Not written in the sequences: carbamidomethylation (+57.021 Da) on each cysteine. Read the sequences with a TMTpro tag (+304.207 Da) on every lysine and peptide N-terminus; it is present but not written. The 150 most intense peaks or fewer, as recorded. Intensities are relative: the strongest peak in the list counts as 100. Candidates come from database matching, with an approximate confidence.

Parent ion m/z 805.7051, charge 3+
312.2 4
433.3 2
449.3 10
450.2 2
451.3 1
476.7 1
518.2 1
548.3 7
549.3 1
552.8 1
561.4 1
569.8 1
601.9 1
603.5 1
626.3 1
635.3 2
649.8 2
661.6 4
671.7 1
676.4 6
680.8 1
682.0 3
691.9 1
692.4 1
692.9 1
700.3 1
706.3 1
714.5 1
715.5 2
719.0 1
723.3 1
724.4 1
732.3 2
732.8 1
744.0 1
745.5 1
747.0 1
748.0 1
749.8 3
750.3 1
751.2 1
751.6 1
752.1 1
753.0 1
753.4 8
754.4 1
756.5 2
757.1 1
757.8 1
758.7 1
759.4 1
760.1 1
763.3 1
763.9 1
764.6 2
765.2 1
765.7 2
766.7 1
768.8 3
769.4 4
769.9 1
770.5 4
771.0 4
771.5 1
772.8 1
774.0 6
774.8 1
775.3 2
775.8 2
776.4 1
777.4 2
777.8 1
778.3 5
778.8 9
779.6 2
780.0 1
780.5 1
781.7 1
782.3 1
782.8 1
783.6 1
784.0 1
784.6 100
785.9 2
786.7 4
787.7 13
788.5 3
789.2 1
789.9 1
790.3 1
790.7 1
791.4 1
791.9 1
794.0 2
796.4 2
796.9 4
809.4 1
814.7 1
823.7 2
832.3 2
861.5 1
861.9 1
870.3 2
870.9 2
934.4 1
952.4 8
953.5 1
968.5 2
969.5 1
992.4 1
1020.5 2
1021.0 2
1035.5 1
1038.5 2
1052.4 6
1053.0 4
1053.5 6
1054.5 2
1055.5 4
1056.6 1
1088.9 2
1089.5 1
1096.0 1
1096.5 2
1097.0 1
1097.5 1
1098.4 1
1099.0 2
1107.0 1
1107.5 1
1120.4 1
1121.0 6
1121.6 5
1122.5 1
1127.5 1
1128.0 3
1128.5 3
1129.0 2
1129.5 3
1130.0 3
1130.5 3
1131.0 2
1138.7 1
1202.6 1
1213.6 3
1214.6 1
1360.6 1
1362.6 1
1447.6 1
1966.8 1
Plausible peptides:
  QQDEFTCM(ox)SCFLVHHR (99%)
Chemical formula: C96[13C]7H156N28[15N]2O31S3
Theoretical neutral mass: 2414.0890 Da
Bonds covered: 10 of 15
Protein: dUTPase (KY5_5993, A0A291QH28)
Species: Streptomyces formicae
Precursor neutral mass: 2414.093 Da
Matched peaks:
449.3	y3
952.4	b5
548.3	y4
1052.4	b14++
676.4	b3
1121.0	b15++
312.2	y2
1055.5	y8
796.9	y12-H2O++
1213.6	b7
682.0	y10++
732.3	y11++
777.4	a4
968.5	y7
715.5	b9-H2O++
1038.5	y8-NH3
450.2	y3 isotope
1056.6	y8 isotope
953.5	b5 isotope
969.5	y7 isotope
549.3	y4 isotope
1214.6	b7 isotope

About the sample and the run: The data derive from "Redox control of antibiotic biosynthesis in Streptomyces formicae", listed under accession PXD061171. This one is from Streptomyces formicae. Sample details: material: whole-cell biomass; medium: SFM agar; time: 5 days growth. The digest was prepared with trypsin. Acquired on Orbitrap Eclipse with CID. Fragment tolerance: 0.5 m/z.